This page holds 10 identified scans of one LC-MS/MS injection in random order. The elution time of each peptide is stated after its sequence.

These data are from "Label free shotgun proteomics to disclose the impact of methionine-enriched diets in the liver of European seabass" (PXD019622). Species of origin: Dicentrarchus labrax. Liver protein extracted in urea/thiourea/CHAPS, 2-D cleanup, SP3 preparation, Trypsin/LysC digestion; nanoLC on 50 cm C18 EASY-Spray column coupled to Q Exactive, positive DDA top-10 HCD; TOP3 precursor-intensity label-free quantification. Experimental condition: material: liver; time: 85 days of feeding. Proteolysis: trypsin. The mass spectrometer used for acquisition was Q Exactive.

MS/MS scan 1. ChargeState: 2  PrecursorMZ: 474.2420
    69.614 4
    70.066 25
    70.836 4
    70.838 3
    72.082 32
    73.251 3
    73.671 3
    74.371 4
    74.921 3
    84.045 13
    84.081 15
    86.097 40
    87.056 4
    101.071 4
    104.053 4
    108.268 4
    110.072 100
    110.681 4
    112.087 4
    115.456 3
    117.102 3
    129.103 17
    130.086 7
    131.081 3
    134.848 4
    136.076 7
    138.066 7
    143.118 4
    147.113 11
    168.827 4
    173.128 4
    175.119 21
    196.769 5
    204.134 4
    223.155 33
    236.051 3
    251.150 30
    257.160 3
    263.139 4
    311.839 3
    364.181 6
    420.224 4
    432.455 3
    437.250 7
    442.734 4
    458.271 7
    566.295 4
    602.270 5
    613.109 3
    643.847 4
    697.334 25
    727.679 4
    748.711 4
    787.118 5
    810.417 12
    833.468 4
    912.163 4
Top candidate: HLMEYVR
Confidence: 99%
Assigned peaks:
* 72.082 = Imm-V
* 84.045 = Imm-E-H2O
* 86.097 = Imm-L/I
* 104.053 = Imm-M
* 110.072 = Imm-H
* 112.087 = Imm-R-NH3
* 136.076 = Imm-Y
* 175.119 = y1
* 223.155 = a2
* 251.150 = b2
* 257.160 = y2-NH3
* 263.139 = YV internal
* 364.181 = b3-H2O
* 420.224 = y3-NH3
* 437.250 = y3
* 566.295 = y4
* 697.334 = y5
* 810.417 = y6
tR = 29.1 min

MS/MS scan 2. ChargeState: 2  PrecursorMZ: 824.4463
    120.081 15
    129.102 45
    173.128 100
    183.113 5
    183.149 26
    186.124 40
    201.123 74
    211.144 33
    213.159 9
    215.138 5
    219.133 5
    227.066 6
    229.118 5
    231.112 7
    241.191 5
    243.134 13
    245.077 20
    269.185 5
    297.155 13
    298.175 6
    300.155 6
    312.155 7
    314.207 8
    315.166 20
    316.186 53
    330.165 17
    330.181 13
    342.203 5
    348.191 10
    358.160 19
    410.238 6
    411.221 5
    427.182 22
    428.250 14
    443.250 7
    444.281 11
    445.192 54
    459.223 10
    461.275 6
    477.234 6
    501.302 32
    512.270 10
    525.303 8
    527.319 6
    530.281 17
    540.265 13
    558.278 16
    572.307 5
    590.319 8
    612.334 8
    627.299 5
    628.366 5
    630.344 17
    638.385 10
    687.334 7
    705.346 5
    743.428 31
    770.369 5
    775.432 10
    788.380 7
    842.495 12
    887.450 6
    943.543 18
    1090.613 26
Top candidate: SLEDIFTVLEGKPLS
Confidence: 99%
Assigned peaks:
* 120.081 = Imm-F
* 173.128 = a2
* 183.113 = b2-H2O
* 183.149 = PL-CO internal
* 186.124 = GK internal
* 201.123 = b2
* 211.144 = PL internal
* 213.159 = VL internal
* 215.138 = LE-CO internal
* 219.133 = y2
* 227.066 = ED-H2O internal
* 229.118 = DI internal
* 243.134 = LE internal
* 245.077 = ED internal
* 297.155 = EGK-H2O internal
* 298.175 = y3-H2O
* 300.155 = LEG internal
* 312.155 = b3-H2O
* 314.207 = TVL internal
* 315.166 = EGK internal
* 316.186 = y3
* 330.165 = b3
* 330.181 = FTV-H2O internal
* 342.203 = VLE internal
* 348.191 = FTV internal
* 358.160 = LED internal
* 427.182 = b4-H2O
* 428.250 = LEGK internal
* 443.250 = TVLE internal
* 444.281 = y4
* 445.192 = b4
* 461.275 = IFTV internal
* 477.234 = DIFT internal
* 501.302 = y5
* 530.281 = a5
* 540.265 = b5-H2O
* 558.278 = b5
* 612.334 = y6-H2O
* 630.344 = y6
* 687.334 = b6-H2O
* 705.346 = b6
* 743.428 = y7
* 788.380 = b7-H2O
* 842.495 = y8
* 887.450 = b8-H2O
* 943.543 = y9
* 1090.613 = y10
tR = 147.9 min

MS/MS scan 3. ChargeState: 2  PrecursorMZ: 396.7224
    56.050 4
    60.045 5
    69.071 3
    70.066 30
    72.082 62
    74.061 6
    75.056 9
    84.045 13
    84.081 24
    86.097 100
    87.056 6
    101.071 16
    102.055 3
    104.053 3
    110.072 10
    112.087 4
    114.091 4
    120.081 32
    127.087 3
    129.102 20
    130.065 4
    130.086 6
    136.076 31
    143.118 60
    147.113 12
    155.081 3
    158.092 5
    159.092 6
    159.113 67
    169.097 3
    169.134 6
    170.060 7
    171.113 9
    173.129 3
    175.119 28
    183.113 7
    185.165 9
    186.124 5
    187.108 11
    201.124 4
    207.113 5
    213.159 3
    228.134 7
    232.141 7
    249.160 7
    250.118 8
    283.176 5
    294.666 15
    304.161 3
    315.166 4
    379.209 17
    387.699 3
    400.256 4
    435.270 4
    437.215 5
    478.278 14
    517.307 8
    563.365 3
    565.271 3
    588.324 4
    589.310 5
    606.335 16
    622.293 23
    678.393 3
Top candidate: KADVFGR
Confidence: 90%
Assigned peaks:
* 72.082 = Imm-V
* 84.081 = Imm-K-NH3
* 112.087 = Imm-R-NH3
* 120.081 = Imm-F
* 158.092 = y1-NH3
* 175.119 = y1
* 183.113 = b2-NH3
* 232.141 = y2
* 315.166 = b3
* 379.209 = y3
* 478.278 = y4
tR = 36.9 min

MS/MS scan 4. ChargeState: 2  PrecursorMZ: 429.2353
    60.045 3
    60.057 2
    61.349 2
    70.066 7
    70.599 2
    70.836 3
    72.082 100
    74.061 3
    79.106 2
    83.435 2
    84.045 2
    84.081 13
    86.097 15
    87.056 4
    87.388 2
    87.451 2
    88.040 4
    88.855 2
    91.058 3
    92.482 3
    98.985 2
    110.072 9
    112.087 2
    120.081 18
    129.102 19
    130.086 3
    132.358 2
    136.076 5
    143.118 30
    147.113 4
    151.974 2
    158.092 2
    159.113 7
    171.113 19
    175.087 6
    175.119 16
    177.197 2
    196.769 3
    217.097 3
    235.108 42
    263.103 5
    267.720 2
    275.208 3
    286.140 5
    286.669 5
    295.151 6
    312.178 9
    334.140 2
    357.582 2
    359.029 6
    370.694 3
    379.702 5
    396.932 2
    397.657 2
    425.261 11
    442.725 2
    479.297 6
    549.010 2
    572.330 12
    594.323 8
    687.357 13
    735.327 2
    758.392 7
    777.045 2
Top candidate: VADFIHR
Confidence: 99%
Assigned peaks:
* 72.082 = Imm-V
* 86.097 = Imm-L/I
* 88.040 = Imm-D
* 110.072 = Imm-H
* 112.087 = Imm-R-NH3
* 120.081 = Imm-F
* 143.118 = a2
* 158.092 = y1-NH3
* 171.113 = b2
* 175.119 = y1
* 235.108 = DF-CO internal
* 263.103 = DF internal
* 286.140 = b3
* 286.669 = y4++
* 295.151 = y2-NH3
* 312.178 = y2
* 334.140 = ADF internal
* 370.694 = y6-H2O++
* 379.702 = y6++
* 425.261 = y3
* 572.330 = y4
* 687.357 = y5
* 758.392 = y6
tR = 30.0 min

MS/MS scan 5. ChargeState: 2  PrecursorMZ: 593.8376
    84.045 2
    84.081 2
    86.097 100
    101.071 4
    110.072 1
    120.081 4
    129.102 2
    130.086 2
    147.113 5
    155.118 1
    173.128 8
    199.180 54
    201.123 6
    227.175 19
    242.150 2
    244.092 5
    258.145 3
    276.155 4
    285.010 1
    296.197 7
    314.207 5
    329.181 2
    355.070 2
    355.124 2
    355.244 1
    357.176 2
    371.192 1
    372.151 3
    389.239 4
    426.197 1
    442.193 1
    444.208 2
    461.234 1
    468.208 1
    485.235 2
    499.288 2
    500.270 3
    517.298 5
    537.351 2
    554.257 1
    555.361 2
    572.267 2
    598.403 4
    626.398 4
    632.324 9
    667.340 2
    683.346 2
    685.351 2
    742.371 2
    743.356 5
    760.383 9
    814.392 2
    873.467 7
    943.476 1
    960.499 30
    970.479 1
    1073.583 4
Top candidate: ILSLQDQLEK
Confidence: 99%
Assigned peaks:
* 84.045 = Imm-E-H2O
* 84.081 = Imm-K-NH3
* 86.097 = Imm-L/I
* 101.071 = Imm-Q
* 129.102 = y1-H2O
* 130.086 = y1-NH3
* 147.113 = y1
* 173.128 = LS-CO internal
* 199.180 = a2
* 201.123 = LS internal
* 227.175 = b2
* 242.150 = LQ internal
* 244.092 = QD internal
* 258.145 = y2-H2O
* 276.155 = y2
* 296.197 = b3-H2O
* 314.207 = b3
* 329.181 = SLQ internal
* 357.176 = LQD internal
* 371.192 = QLE internal
* 372.151 = QDQ internal
* 389.239 = y3
* 444.208 = SLQD internal
* 485.235 = LQDQ internal
* 499.288 = y4-H2O
* 500.270 = y4-NH3
* 517.298 = y4
* 632.324 = y5
* 742.371 = y6-H2O
* 743.356 = y6-NH3
* 760.383 = y6
* 873.467 = y7
* 943.476 = y8-NH3
* 960.499 = y8
* 1073.583 = y9
Likely co-fragmented peptide: RVVISAPSADAPM[Oxidation]FVMGVNHEK (4+, m/z 593.55): b3 355.244, b5 555.361, b6 626.398, y6 683.346, y7 814.392
tR = 71.9 min

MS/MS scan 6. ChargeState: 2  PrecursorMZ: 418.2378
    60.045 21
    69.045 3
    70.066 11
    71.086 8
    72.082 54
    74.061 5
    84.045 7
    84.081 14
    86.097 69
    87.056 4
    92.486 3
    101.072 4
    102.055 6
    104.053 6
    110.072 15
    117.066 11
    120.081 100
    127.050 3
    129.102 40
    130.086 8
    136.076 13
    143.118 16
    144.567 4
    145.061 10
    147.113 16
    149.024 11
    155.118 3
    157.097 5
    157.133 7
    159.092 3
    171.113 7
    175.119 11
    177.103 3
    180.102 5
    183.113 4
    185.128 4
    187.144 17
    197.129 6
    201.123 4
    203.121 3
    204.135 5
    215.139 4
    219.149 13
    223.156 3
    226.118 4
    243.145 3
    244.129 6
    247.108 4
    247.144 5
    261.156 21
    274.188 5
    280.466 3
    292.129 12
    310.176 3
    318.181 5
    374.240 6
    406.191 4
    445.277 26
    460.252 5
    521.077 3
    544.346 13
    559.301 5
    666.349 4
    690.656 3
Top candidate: SGFVALNK
Confidence: 99%
Assigned peaks:
* 60.045 = a1
* 72.082 = Imm-V
* 84.081 = Imm-K-NH3
* 86.097 = Imm-L/I
* 87.056 = Imm-N
* 117.066 = a2
* 120.081 = Imm-F
* 127.050 = b2-H2O
* 129.102 = y1-H2O
* 130.086 = y1-NH3
* 143.118 = VA-CO internal
* 145.061 = b2
* 147.113 = y1
* 157.133 = AL-CO internal
* 171.113 = VA internal
* 185.128 = AL internal
* 219.149 = FV-CO internal
* 243.145 = y2-H2O
* 244.129 = y2-NH3
* 247.144 = FV internal
* 261.156 = y2
* 292.129 = b3
* 318.181 = FVA internal
* 374.240 = y3
* 445.277 = y4
* 544.346 = y5
tR = 40.1 min

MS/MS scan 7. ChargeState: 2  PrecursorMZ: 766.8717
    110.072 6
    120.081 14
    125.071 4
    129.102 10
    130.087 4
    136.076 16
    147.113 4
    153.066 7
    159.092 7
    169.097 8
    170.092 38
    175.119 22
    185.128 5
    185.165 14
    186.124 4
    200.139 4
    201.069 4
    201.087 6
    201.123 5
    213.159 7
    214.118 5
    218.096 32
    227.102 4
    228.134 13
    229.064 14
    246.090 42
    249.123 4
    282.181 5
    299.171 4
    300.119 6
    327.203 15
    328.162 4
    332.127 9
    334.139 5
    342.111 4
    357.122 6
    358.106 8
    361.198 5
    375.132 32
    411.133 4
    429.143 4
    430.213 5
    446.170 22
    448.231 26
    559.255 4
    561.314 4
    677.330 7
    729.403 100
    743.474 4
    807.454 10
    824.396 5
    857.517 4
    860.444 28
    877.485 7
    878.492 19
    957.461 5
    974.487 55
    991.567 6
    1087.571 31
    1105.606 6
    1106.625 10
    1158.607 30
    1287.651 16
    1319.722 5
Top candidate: NMEALNMPAISWR
Confidence: 99%
Assigned peaks:
* 159.092 = Imm-W
* 169.097 = PA internal
* 175.119 = y1
* 185.128 = AL internal
* 200.139 = LN-CO internal
* 201.087 = EA internal
* 201.123 = IS internal
* 218.096 = a2
* 228.134 = LN internal
* 229.064 = b2-NH3
* 246.090 = b2
* 282.181 = PAI internal
* 299.171 = ALN internal
* 332.127 = MEA internal
* 357.122 = b3-H2O
* 358.106 = b3-NH3
* 361.198 = y2
* 375.132 = b3
* 429.143 = b4-NH3
* 430.213 = ALNM internal
* 446.170 = b4
* 448.231 = y3
* 559.255 = b5
* 561.314 = y4
* 729.403 = y6
* 860.444 = y7
* 957.461 = y8-NH3
* 974.487 = y8
* 1087.571 = y9
* 1158.607 = y10
* 1287.651 = y11
tR = 115.0 min

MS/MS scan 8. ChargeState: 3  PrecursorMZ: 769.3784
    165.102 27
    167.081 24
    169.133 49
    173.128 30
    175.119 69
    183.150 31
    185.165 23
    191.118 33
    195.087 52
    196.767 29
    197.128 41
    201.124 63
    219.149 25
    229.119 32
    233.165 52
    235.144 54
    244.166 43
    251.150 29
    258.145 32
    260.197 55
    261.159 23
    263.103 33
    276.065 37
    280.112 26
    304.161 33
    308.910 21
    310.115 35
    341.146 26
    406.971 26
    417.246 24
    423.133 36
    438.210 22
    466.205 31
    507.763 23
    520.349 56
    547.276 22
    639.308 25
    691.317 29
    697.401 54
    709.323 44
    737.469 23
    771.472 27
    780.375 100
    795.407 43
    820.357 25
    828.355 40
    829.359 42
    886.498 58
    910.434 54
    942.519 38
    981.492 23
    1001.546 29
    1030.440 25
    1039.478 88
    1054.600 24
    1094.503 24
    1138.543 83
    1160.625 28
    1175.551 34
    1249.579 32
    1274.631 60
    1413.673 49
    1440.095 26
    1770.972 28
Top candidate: HGDGVKDIAFQVEDC[Carbamidomethyl]DFIIK
Confidence: 99%
Assigned peaks:
* 195.087 = b2
* 260.197 = y2
* 310.115 = b3
* 423.133 = C[Carbamidomethyl]DF internal
* 438.210 = a5
* 466.205 = b5
* 520.349 = y4
* 691.317 = b7-H2O
* 709.323 = b7
* 795.407 = y6
* 910.434 = y7
* 1039.478 = y8
* 1138.543 = y9
* 1249.579 = y10-NH3
* 1413.673 = y11
tR = 108.1 min

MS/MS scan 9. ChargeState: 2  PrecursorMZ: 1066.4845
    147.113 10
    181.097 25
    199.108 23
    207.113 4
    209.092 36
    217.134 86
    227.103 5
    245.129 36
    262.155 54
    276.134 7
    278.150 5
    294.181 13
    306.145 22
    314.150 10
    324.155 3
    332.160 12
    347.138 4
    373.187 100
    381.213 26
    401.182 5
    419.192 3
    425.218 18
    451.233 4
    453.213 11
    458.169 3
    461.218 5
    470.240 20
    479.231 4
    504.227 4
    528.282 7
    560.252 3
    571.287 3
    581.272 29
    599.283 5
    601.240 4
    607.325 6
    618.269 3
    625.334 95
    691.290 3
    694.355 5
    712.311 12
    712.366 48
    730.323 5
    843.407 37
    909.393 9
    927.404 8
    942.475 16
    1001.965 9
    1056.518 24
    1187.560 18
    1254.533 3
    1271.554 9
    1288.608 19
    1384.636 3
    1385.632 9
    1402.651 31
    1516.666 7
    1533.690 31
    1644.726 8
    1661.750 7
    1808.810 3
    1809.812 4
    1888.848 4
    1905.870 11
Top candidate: EPPFQMNTMNVMSPFSFK
Confidence: 99%
Assigned peaks:
* 147.113 = y1
* 199.108 = a2
* 209.092 = b2-H2O
* 217.134 = PF-CO internal
* 227.103 = b2
* 245.129 = PF internal
* 276.134 = FQ internal
* 294.181 = y2
* 306.145 = b3-H2O
* 314.150 = SPF-H2O internal
* 324.155 = b3
* 332.160 = SPF internal
* 347.138 = MNT internal
* 373.187 = PFQ internal
* 381.213 = y3
* 419.192 = SPFS internal
* 453.213 = b4-H2O
* 470.240 = PPFQ internal
* 479.231 = PFSF internal
* 504.227 = PFQM internal
* 528.282 = y4
* 571.287 = a5
* 581.272 = b5-H2O
* 599.283 = b5
* 607.325 = y5-H2O
* 618.269 = PFQMN internal
* 625.334 = y5
* 694.355 = y6-H2O
* 712.311 = b6-H2O
* 712.366 = y6
* 730.323 = b6
* 843.407 = y7
* 927.404 = b8-H2O
* 942.475 = y8
* 1001.965 = y17++
* 1056.518 = y9
* 1187.560 = y10
* 1271.554 = b11-H2O
* 1288.608 = y11
* 1384.636 = y12-H2O
* 1385.632 = y12-NH3
* 1402.651 = y12
* 1516.666 = y13-NH3
* 1533.690 = y13
* 1644.726 = y14-NH3
* 1661.750 = y14
* 1808.810 = y15
* 1809.812 = y15 13C
* 1888.848 = y16-NH3
* 1905.870 = y16
tR = 142.6 min

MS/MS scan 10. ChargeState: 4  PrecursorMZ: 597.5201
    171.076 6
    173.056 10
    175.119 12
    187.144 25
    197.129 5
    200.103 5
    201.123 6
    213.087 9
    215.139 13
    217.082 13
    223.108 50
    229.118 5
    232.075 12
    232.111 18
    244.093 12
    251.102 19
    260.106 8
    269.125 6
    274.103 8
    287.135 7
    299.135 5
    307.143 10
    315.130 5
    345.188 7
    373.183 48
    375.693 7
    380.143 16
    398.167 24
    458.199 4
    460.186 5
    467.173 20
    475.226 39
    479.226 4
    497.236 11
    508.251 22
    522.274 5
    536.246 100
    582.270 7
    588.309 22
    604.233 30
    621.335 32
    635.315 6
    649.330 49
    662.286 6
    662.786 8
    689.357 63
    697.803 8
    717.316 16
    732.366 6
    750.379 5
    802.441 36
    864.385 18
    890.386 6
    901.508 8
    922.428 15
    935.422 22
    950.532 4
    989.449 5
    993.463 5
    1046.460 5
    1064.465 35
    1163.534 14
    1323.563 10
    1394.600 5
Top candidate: RSEYITDGAAC[Carbamidomethyl]VEAFLHC[Carbamidomethyl]C[Carbamidomethyl]K
Confidence: 99%
Assigned peaks:
* 173.056 = DG internal
* 187.144 = IT-CO internal
* 197.129 = IT-H2O internal
* 200.103 = GAA internal
* 201.123 = VE-CO internal
* 215.139 = IT internal
* 217.082 = SE internal
* 229.118 = VE internal
* 232.075 = AC[Carbamidomethyl] internal
* 232.111 = C[Carbamidomethyl]V-CO internal
* 244.093 = DGA internal
* 260.106 = C[Carbamidomethyl]V internal
* 274.103 = TDG internal
* 307.143 = y2
* 315.130 = DGAA internal
* 345.188 = a3
* 373.183 = b3
* 375.693 = b6++
* 380.143 = SEY internal
* 460.186 = AC[Carbamidomethyl]VE internal
* 467.173 = y3
* 497.236 = b9++
* 508.251 = a4
* 536.246 = b4
* 582.270 = y9++
* 604.233 = y4
* 621.335 = a5
* 649.330 = b5
* 662.286 = y10++
* 662.786 = y10++ 13C
* 697.803 = y11++
* 717.316 = y5
* 732.366 = b6-H2O
* 750.379 = b6
* 864.385 = y6
* 922.428 = b8
* 935.422 = y7
* 993.463 = b9
* 1046.460 = y8-H2O
* 1064.465 = y8
* 1163.534 = y9
* 1323.563 = y10
* 1394.600 = y11
tR = 105.2 min